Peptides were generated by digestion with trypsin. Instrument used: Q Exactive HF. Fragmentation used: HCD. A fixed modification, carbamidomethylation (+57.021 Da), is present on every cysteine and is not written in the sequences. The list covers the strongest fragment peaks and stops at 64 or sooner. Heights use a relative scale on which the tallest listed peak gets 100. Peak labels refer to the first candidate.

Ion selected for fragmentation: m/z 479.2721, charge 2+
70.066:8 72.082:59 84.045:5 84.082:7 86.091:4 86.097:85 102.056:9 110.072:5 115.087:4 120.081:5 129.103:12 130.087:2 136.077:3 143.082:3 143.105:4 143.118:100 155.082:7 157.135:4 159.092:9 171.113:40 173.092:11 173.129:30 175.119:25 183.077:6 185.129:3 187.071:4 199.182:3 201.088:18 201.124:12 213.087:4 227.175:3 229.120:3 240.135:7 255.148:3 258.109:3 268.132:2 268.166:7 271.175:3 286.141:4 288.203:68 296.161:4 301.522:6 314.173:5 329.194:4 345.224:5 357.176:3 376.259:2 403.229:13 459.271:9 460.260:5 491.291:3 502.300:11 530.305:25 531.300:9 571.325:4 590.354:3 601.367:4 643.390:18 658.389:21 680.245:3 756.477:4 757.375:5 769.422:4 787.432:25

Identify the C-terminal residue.
Arginine [R].

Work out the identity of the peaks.
V immonium	72.082
E-18 immonium	84.045
L/I immonium	86.097
E immonium	102.056
a2	143.118
b2	171.113
y1	175.119
int. EG	187.071
int. VE-28	201.124
int. VE	229.120
y2-17	271.175
int. VEG	286.141
y2	288.203
b4	357.176
y3	403.229
y4	502.300
y5	601.367
y6	658.389
y7-18	769.422
y7	787.432

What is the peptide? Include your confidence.
AVEGVVDIR, probability 0.99
Probably co-isolated: EAILANAVR, charge 2, m/z 478.78; its peaks: b2 201.088, b3 314.173, y3 345.224, y4 459.271, y5 530.305, y6 643.390, y7 756.477